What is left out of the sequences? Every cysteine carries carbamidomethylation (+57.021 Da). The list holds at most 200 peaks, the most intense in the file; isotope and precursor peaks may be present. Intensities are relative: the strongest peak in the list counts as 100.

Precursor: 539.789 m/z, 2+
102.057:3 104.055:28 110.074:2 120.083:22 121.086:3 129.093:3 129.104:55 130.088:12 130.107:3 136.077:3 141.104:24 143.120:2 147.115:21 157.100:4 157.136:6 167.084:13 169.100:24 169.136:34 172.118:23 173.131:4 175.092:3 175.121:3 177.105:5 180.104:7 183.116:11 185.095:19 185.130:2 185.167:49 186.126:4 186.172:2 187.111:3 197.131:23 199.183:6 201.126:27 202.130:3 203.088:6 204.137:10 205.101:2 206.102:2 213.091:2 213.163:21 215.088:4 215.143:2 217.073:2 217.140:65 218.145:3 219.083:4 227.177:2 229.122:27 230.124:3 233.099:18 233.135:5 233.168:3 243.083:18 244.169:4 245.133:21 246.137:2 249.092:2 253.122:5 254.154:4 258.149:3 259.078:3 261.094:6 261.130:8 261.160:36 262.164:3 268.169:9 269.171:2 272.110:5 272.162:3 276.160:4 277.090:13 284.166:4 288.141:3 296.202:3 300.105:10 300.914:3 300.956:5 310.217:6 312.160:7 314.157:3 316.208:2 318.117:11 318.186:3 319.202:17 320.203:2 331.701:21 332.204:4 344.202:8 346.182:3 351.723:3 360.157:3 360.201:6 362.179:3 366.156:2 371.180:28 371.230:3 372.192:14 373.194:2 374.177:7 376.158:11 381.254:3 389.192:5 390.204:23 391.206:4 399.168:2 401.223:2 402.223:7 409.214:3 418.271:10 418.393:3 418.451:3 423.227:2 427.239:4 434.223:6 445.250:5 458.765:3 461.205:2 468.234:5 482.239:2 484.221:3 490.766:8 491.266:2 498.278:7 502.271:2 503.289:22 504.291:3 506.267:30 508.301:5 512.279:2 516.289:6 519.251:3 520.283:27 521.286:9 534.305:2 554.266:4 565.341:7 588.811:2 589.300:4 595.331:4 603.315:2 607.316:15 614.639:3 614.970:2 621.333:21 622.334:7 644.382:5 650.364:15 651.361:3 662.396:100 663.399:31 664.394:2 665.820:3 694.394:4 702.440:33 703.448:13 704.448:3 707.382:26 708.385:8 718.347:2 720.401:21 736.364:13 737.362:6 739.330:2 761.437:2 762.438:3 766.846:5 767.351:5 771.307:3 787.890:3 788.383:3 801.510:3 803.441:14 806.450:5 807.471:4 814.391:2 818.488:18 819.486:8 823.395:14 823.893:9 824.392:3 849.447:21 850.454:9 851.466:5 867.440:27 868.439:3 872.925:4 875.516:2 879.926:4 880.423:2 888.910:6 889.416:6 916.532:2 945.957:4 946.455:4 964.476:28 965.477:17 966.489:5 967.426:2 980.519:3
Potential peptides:
1. EMGVPFVTAK: 99%
Mods: none | Calculated mass: 1077.5529 Da | Share of listed intensity explained: 27% | Bond coverage: 7 of 9 | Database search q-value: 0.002 | Precursor neutral mass: 1077.563 Da | Residues the ladder does not order: E1-M2, T8-A9
Peak identities:
102.057 a1
104.055 Imm-M
120.083 Imm-F
121.086 Imm-F 13C
129.104 y1-18
130.088 y1-17
130.107 y1-18 13C
147.115 y1
201.126 y2-17
202.130 y2-17 13C
233.099 a2
243.083 b2-18
254.154 int GVP
261.094 b2
272.162 int VTA
288.141 int MGV
300.105 b3-18
318.117 b3
319.202 y3
320.203 y3 13C
331.701 y6(2+)
332.204 y6(2+) 13C
344.202 int VPF
401.223 int GVPF
418.271 y4
445.250 int PFVT
516.289 int PFVTA
565.341 y5
644.382 y6-18
662.396 y6
663.399 y6 13C
818.488 y8
819.486 y8 13C
Probably co-isolated: IDLDTPFEK (2+, m/z 539.28): b2 229.122, y2 276.160, y3 423.227, y4 520.283, y5 621.333, y6 736.364, y7 849.447, y8 964.476

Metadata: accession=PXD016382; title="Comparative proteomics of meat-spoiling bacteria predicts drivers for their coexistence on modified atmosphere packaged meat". Recorded for this sample: material: bacterial cells; medium: meat simulation medium; time: exponential growth phase. Enzymatic digestion was performed using trypsin. Fragment spectra were generated by HCD and measured on Q Exactive HF-X.